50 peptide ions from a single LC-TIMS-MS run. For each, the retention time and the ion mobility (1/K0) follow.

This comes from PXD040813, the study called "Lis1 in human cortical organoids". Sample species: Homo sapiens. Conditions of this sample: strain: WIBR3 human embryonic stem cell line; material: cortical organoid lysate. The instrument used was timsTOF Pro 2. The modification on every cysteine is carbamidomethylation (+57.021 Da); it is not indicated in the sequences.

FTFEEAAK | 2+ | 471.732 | 29.3 min | 0.804
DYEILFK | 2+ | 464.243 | 54.0 min | 0.770
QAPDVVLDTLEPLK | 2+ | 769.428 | 65.5 min | 0.996
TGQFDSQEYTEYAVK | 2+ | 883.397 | 42.8 min | 1.033
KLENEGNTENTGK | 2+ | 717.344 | 3.6 min | 0.905
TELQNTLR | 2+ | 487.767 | 18.1 min | 0.815
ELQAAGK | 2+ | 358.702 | 1.2 min | 0.685
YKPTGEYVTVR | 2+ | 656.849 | 20.8 min | 0.901
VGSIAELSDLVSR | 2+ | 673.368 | 61.2 min | 0.925
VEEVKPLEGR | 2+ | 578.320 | 15.0 min | 0.885
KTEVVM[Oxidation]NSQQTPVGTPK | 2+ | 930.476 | 16.4 min | 1.066
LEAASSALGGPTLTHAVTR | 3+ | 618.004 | 40.8 min | 0.819
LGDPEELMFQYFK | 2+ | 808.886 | 81.1 min | 0.998
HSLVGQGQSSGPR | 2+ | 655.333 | 7.6 min | 0.933
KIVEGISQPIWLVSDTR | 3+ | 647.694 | 61.6 min | 0.814
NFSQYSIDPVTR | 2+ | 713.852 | 45.4 min | 0.944
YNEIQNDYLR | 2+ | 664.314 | 35.4 min | 0.915
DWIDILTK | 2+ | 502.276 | 71.6 min | 0.813
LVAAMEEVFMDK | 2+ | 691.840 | 62.1 min | 0.932
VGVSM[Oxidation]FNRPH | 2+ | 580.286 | 17.5 min | 0.885
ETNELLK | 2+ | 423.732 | 14.3 min | 0.781
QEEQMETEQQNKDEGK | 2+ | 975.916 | 4.2 min | 1.053
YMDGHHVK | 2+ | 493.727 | 1.6 min | 0.786
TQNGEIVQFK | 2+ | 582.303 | 28.4 min | 0.877
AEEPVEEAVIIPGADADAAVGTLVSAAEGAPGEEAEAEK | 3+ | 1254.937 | 91.8 min | 1.097
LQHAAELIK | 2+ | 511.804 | 15.6 min | 0.839
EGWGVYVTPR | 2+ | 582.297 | 45.9 min | 0.869
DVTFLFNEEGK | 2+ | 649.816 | 59.3 min | 0.902
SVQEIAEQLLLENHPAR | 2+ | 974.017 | 65.0 min | 1.170
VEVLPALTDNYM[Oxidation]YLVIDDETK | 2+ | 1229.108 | 80.8 min | 1.250
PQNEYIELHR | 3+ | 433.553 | 22.7 min | 0.693
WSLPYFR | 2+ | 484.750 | 62.1 min | 0.780
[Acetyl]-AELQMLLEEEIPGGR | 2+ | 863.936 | 98.9 min | 1.076
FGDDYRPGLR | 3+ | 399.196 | 26.1 min | 0.709
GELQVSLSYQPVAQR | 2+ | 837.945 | 51.1 min | 1.042
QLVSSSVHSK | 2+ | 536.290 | 6.2 min | 0.858
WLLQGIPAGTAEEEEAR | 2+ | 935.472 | 61.0 min | 1.081
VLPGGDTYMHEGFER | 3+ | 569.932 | 40.8 min | 0.838
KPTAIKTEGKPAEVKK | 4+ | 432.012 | 4.0 min | 0.762
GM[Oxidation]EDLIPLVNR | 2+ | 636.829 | 53.3 min | 0.916
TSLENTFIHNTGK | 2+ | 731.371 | 30.6 min | 0.978
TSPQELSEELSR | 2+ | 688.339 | 39.7 min | 0.939
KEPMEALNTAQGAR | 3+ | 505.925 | 21.2 min | 0.764
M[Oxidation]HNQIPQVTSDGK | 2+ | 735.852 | 14.2 min | 0.950
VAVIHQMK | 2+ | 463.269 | 10.3 min | 0.815
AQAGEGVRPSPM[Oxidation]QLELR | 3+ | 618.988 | 32.6 min | 0.816
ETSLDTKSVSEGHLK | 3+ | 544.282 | 19.0 min | 0.808
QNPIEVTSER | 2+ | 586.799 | 21.3 min | 0.862
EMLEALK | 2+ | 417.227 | 30.2 min | 0.783
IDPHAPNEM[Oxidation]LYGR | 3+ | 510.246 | 27.5 min | 0.769